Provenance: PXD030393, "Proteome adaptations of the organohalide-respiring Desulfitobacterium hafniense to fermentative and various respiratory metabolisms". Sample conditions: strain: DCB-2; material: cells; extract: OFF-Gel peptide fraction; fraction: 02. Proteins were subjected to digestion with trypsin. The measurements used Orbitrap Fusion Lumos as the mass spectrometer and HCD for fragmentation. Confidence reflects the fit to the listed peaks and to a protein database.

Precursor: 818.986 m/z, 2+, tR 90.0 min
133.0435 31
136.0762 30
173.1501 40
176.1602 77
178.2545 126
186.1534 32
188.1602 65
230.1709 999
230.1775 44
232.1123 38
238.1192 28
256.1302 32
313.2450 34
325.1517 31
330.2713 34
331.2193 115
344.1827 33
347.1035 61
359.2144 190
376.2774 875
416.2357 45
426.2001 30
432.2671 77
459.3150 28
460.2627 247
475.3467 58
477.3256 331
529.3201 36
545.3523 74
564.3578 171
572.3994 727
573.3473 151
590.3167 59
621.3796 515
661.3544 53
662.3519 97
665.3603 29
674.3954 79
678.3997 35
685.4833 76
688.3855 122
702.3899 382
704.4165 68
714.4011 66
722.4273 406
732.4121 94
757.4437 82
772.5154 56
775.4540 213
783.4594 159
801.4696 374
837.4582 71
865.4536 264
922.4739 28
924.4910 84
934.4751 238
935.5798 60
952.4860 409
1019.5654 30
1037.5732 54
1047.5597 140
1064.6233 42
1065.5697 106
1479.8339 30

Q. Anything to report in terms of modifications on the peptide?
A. Yes. Mods: a TMT 6/10/11-plex tag on the N-terminus and a TMT 6/10/11-plex tag on K10.

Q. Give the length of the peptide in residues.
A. 10 residues long.

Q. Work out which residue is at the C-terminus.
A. Residue: lysine (K).

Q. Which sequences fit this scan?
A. [TMT6plex]-ETIEYSIPVK[TMT6plex] 0.99

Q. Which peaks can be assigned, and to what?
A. 136.0762 immonium Y; 230.1709 tag ion; 331.2193 a1; 344.1827 int TIE; 359.2144 b1; 376.2774 y1; 432.2671 a2; 460.2627 b2; 475.3467 y2; 545.3523 a3; 572.3994 y3; 573.3473 b3; 674.3954 a4; 685.4833 y4; 702.3899 b4; 772.5154 y5; 837.4582 a5; 865.4536 b5; 924.4910 a6; 934.4751 b6-H2O; 935.5798 y6; 952.4860 b6; 1037.5732 a7; 1047.5597 b7-H2O; 1064.6233 y7; 1065.5697 b7